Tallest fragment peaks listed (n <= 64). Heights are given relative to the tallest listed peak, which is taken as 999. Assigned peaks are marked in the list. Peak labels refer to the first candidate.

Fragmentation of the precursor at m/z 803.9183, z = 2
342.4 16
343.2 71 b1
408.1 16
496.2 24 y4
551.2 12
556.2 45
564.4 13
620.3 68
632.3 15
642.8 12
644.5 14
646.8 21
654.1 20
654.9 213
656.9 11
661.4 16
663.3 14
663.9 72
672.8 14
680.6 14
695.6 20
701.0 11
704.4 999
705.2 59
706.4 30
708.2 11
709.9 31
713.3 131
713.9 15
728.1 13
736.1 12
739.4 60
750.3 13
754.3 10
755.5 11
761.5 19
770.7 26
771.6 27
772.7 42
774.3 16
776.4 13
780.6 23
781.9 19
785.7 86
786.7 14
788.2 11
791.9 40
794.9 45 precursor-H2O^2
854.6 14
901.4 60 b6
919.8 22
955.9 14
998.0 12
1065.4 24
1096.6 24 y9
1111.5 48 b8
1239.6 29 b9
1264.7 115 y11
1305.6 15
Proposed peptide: (tmt)-IPATC(cam)EPIQSVY, 90%
Mods: a TMT 6/10/11-plex tag on the N-terminus and carbamidomethylation on C5
Elemental formula: C69[13C]4H116N15[15N]O22S
Intensity explained: 14%
Order taken from the database: P2-A3, T4-E6, P7-I8, S10-Y12

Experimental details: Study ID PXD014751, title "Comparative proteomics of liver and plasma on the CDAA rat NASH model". The biological material was derived from Rattus norvegicus. Sample conditions: strain: Han Wistar (RjHan:WI); time: 12 weeks on diet; diet: CDAA and CSAA animals mixed in one TMT plex. The proteins were cleaved with trypsin. These are CID spectra acquired on Orbitrap Fusion Lumos. Fragment masses are of low resolution, good to about 0.5 m/z.